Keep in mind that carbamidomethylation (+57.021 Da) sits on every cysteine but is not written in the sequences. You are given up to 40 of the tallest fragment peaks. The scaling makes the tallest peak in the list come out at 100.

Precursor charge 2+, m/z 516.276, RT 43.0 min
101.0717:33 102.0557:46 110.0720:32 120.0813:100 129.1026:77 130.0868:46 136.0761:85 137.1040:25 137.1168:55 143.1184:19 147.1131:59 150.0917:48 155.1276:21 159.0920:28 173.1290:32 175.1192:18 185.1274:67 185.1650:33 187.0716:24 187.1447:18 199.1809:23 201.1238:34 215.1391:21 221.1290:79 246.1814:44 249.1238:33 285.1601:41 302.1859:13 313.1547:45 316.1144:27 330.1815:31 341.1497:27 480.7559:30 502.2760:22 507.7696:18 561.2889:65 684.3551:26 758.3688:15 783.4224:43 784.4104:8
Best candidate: TFVQELER[Label:13C(6)15N(4)] (55%)
Observed mass: 1030.537 Da
Peak identities: 185.1274 y1, 684.3551 y5, 783.4224 y6, 249.1238 b2, 330.1815 b3-H2O, 221.1290 a2, 507.7696 p-NH3(2+), 101.0717 imm Q, 102.0557 imm E, 120.0813 imm F

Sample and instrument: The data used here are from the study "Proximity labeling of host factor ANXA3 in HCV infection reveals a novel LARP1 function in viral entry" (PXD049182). SILAC-labeled Huh7.5 cells, biotin labeling, streptavidin pull-down of mixed light/heavy lysates, SDS-PAGE and in-gel trypsin digestion; nanoAcquity C18 60 min gradient, Q Exactive DDA top15 HCD. Conditions of this sample: organism: Homo sapiens; hepatitis C virus; strain: Huh7.5; material: cell lysate streptavidin pull-down; extract: biotinylated proteins, streptavidin enrichment, in-gel trypsin digest. Digestion of the proteins employed trypsin. Note that the data were acquired on Q Exactive with HCD fragmentation.